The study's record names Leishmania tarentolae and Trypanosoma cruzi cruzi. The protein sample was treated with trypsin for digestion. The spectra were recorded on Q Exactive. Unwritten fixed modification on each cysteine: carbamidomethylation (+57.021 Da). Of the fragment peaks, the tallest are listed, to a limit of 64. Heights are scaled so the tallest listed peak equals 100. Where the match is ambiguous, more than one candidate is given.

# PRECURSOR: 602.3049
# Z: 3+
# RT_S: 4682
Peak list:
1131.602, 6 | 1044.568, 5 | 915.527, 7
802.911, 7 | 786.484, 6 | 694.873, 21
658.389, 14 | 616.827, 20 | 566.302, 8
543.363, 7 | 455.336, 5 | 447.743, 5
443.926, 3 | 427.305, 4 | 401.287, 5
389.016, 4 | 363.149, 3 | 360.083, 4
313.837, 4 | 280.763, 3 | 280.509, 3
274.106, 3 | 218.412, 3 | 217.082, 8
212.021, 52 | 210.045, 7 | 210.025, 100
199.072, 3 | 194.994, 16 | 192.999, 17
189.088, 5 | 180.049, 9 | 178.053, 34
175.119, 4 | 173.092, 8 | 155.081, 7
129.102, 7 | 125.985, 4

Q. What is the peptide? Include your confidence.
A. EASEGVTSEEKDAALLR
Estimated confidence: very strong, 99%

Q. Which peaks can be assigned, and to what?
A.
- y1, 175.12
- y3, 401.29
- y5, 543.36
- y6, 658.39
- y7, 786.48
- y8, 915.53
- y9, 1044.57
- y10, 1131.60
- y10(2+), 566.30
- y11(2+), 616.83
- y13(2+), 694.87
- y15(2+), 802.91
- a2, 173.09
- internal-SEG, 274.11

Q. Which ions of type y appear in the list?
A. y1, y3, y5, y6, y7, y8, y9, y10, y11, y13 and y15.